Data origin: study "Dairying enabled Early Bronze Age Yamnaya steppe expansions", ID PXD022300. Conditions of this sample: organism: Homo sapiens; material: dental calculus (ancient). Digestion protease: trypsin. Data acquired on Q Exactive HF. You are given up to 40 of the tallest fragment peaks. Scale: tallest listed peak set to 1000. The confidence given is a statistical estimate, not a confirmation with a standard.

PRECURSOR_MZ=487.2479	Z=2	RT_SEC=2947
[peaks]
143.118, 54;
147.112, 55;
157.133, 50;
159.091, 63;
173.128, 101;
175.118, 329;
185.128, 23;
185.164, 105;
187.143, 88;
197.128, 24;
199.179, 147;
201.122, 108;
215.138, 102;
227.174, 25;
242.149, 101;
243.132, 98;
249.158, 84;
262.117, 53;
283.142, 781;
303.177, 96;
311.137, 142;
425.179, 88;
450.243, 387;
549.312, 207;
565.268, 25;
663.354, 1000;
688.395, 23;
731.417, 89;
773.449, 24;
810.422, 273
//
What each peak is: 663.354 is y6 | 283.142 is a2 | 450.243 is y4 | 175.118 is y1 | 810.422 is y7 | 549.312 is y5 | 311.137 is b2 | 303.177 is y3 | 425.179 is b3 | 262.117 is internal FN
Peptide call: YFNVFGAR
How sure: 99%
Alternatives: -
Mods: none
Elemental formula: C47H64N12O11
Calculated monoisotopic mass: 972.4818 Da
Error: -0.5 ppm
Stretches of unproven order: G6-A7